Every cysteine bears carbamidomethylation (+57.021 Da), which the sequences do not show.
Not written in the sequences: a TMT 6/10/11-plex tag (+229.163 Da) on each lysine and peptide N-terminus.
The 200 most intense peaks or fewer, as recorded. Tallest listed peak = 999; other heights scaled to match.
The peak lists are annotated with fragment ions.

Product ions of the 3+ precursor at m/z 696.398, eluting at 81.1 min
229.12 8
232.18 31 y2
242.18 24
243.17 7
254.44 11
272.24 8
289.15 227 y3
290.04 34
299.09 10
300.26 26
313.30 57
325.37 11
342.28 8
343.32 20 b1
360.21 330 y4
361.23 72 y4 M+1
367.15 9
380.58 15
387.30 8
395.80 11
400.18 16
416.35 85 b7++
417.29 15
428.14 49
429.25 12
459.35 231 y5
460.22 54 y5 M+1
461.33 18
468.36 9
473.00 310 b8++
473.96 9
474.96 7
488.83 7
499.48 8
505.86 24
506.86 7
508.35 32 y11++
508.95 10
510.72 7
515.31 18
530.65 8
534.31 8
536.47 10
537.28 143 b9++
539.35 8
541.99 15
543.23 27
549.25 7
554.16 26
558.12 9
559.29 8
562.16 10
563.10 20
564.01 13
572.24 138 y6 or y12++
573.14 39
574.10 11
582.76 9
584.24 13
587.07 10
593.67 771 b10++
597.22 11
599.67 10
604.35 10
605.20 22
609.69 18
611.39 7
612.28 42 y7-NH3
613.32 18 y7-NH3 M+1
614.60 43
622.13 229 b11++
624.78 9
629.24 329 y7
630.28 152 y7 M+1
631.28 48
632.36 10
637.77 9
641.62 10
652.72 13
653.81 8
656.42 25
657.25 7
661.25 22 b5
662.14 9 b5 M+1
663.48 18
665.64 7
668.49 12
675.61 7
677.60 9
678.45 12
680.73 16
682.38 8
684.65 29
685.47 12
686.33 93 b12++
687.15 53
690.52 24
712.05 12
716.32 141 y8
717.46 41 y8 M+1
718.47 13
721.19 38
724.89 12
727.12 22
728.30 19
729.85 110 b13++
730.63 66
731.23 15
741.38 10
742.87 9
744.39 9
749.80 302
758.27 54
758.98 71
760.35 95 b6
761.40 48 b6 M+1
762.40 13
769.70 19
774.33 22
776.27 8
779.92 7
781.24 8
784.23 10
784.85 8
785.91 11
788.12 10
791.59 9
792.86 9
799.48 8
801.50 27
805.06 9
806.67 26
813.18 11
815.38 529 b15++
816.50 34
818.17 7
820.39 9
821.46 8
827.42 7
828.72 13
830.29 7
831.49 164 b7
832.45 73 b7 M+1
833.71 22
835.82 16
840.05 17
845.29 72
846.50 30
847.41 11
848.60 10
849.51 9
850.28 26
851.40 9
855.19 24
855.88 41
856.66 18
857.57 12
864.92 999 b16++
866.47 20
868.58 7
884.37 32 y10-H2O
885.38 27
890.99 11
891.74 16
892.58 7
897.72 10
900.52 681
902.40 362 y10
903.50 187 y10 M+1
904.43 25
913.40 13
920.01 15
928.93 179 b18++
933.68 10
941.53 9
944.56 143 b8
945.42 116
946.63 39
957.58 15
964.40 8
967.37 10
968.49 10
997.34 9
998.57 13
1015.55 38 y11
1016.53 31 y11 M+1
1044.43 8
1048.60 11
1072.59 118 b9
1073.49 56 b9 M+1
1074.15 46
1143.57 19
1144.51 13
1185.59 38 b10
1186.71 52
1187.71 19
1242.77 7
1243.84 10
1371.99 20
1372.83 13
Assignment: LGGFGVAIQLGESGLVAGGR
Estimated confidence: almost certain
Next best: none
Calculated monoisotopic mass: 2086.1738 Da
Explained intensity: 64%
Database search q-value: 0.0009
From protein: Peripheral plasma membrane protein CASK (CASK, O14936)
Protein's organism: Homo sapiens
Residues the ladder does not order: G2-G5, G14-L15, G19-R20

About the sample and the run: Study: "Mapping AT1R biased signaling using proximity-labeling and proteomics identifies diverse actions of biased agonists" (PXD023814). Sample from Homo sapiens. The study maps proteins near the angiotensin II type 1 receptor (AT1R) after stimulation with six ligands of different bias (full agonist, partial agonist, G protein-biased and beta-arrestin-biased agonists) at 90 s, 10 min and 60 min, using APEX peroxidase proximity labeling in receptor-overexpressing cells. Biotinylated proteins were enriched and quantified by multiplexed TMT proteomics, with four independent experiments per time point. The protease used was trypsin. For these spectra the fragmentation method was CID. MS2 resolution: low (0.5 m/z tolerance).